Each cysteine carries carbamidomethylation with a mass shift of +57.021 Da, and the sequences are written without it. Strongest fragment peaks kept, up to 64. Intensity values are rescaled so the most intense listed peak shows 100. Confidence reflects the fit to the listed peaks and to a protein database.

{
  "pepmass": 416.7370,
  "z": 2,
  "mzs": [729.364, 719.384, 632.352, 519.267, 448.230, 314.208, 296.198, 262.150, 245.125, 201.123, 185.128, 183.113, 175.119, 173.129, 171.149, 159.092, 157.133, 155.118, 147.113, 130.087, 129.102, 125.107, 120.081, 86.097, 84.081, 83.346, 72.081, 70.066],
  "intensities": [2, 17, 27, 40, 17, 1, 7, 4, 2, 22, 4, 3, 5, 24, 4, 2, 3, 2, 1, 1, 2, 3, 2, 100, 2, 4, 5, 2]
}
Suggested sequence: LSIAWSR
Assignment confidence: confident, 99%
Close rivals: nothing close
Modified residues: none | Elemental formula: C38H61N11O10 | Error: -1.0 ppm | Intensity explained: 90% | Backbone bonds with an ion: 6 of 6 | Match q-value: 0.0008 | Precursor neutral mass: 831.459 Da | Stretches of unproven order: none
Peak assignments: 86.097 -> imm(L/I); 157.133 -> int(IA-CO); 159.092 -> imm(W); 173.129 -> a2; 175.119 -> y1; 183.113 -> b2-H2O; 185.128 -> int(IA); 201.123 -> b2; 245.125 -> y2-NH3; 262.150 -> y2; 296.198 -> b3-H2O; 314.208 -> b3; 448.230 -> y3; 519.267 -> y4; 632.352 -> y5; 719.384 -> y6

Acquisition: The material is from Arabidopsis thaliana. Experimental condition: strain: Col-0; material: root; treatment: biotin 150 µM, 1 h; extract: streptavidin pull-down of biotinylated proteins. Proteolysis: trypsin. MS/MS acquired on Q Exactive HF. Where isotope peaks gave a fragment's charge, it was converted to its singly charged m/z.